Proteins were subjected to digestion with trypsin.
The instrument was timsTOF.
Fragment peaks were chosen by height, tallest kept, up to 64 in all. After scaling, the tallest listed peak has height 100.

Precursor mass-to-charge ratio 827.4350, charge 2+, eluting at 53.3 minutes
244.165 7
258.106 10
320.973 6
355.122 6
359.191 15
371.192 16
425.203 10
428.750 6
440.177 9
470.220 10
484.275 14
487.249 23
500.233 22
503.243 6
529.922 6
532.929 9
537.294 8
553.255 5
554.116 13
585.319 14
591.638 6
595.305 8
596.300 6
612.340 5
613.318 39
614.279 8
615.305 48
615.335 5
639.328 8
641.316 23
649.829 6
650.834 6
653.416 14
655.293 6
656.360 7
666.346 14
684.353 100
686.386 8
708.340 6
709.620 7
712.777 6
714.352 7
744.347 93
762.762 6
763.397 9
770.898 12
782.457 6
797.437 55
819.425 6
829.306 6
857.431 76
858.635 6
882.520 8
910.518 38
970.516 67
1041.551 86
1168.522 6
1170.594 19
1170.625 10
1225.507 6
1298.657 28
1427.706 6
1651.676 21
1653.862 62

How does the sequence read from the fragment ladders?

A neutral mass of 1652.855 Da follows from the precursor at m/z 827.4350 with charge 2+.

Take water plus a proton (19.018) as the start and read the y series from the C-terminus:
y2 244.165: +225.147 = perhaps K + P (order unknown)
y3 359.191: +115.026 = D
y4 487.249: +128.058 = Q
y5 615.305: +128.056 = Q
y6 744.347: +129.042 = E
y7 857.431: +113.084 = L/I
y8 970.516: +113.085 = L/I
y9 1041.551: +71.035 = A
y10 1170.594: +129.043 = E
y11 1298.657: +128.063 = Q
y12 1427.706: +129.049 = E
MH+ minus the last y ion: 226.16 = tentatively L/I + L/I

The b series is read from the N-terminus and starts from a proton (1.007):
b? 484.275: +483.268 = a gap (residues unknown)
b? 613.318: +129.043 = E
b? 684.353: +71.035 = A
b? 797.437: +113.084 = L/I
b? 910.518: +113.081 = L/I

The steps fix (226.16 Da)EQEALLEQQD(225.147 Da), where a mass stands for residues that they leave open. Read L as L or I.

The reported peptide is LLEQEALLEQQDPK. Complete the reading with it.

- LL: calculated 226.168, observed 226.16
- PK: calculated 225.148, observed 225.147
Calculated mass 1652.862 Da; observed 1652.855 Da.

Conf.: 0.99
Annotation:
  244.165 y2
  359.191 y3
  487.249 y4
  615.305 y5
  744.347 y6
  857.431 y7
  970.516 y8
  1041.551 y9
  1170.594 y10
  1298.657 y11
  649.829 y11++
  1427.706 y12
  714.352 y12++
  770.898 y13++
  484.275 b4
  613.318 b5
  684.353 b6
  797.437 b7
  910.518 b8
  470.220 y4-NH3
  641.316 y11-NH3++
  595.305 b5-H2O
  666.346 b6-H2O
  585.319 a5
  656.360 a6
  882.520 a8
  1653.862 precursor
  258.106 int EQ
  371.192 int LEQ
  500.233 int LEQE